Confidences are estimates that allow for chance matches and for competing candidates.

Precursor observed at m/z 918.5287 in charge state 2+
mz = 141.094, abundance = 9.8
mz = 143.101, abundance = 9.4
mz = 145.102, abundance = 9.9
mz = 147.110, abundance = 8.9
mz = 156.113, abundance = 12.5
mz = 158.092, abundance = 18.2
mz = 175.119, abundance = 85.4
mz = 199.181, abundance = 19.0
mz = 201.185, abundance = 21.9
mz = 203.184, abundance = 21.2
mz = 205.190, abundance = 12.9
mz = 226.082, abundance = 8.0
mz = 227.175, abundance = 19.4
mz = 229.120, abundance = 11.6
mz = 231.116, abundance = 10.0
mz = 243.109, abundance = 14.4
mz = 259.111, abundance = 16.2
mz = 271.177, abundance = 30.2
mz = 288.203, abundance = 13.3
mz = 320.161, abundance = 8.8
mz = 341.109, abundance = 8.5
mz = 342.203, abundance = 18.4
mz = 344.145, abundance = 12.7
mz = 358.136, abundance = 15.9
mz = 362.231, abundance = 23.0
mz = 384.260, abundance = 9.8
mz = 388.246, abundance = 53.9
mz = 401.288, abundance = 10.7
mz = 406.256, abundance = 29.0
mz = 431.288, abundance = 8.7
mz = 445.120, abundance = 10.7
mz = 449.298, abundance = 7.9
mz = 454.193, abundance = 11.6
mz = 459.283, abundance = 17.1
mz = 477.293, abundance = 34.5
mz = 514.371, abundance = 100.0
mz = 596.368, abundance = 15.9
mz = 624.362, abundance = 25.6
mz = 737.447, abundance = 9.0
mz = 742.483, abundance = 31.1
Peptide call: [iTRAQ8plex]-TAFLNQDLDLLLR - very high, 99%
Elemental formula: C76[13C]7H138N21[15N]O24; Matched intensity: 67%; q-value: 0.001; Protein: Alpha-N-acetylglucosaminidase (Naglu, D3ZZL3); Neutral mass: 1835.043 Da; Order not shown by the fragments: N5-D7, L8-D9
Fragment matches:
158.092,y(1)-NH3+
175.119,y(1)+
199.181,int LL-CO
227.175,int LL
229.120,int DL
243.109,int NQ
271.177,y(2)-NH3+
288.203,y(2)+
342.203,int LDL
344.145,int DLD
358.136,int NQD
384.260,y(3)-NH3+
401.288,y(3)+
406.256,b(1)+
449.298,a(2)+
459.283,b(2)-H2O+
477.293,b(2)+
514.371,y(4)+
596.368,a(3)+
624.362,b(3)+
737.447,b(4)+
742.483,y(6)+

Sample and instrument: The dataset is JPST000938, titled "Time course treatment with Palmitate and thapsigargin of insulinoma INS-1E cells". In terms of species, the sample is from Rattus rattus. Sample details: material: INS-1E insulinoma cells; strain: INS-1E. Protein digestion was performed with trypsin. Setup: LTQ Orbitrap Velos, HCD.